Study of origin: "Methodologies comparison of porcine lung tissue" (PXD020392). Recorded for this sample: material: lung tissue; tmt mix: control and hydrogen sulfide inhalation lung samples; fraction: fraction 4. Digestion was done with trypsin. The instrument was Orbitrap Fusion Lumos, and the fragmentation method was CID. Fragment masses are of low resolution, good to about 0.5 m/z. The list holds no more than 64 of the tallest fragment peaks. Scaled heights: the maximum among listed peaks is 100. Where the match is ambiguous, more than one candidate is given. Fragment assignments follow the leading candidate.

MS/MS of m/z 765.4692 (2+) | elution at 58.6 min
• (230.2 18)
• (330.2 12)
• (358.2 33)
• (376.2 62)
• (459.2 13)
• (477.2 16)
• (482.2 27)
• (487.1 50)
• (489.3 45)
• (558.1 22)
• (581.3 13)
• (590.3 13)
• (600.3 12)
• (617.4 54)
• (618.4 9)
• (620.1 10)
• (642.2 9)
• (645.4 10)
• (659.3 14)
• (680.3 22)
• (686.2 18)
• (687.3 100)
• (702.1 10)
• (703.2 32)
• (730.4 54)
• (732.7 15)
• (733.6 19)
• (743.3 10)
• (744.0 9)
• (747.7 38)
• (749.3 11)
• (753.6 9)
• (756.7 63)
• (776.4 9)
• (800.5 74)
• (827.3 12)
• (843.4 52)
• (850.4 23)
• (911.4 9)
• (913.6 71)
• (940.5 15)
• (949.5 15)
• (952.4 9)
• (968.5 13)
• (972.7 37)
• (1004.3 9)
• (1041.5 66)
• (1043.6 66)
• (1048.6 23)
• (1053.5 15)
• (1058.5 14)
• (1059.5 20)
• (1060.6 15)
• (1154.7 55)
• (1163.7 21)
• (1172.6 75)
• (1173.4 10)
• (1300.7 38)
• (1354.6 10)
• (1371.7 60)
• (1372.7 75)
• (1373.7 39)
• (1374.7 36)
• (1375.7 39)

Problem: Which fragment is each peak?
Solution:
687.3	b4
1172.6	y8
913.6	b6
1043.6	y7
1041.5	b7
756.7	prec-H2O^2+
376.2	y1
1154.7	b8
730.4	y4
617.4	y3
843.4	y5
487.1	b2
489.3	y2
972.7	y6
358.2	b1
558.1	b3
659.3	a4
459.2	a2
600.3	y3-NH3
330.2	a1
1173.4	y8 isotope
618.4	y3 isotope

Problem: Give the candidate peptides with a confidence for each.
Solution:
1. [+229.1629]-QEAELLQLK[+229.1629] | 99%

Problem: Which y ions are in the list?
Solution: y1, y2, y3, y4, y5, y6, y7 and y8.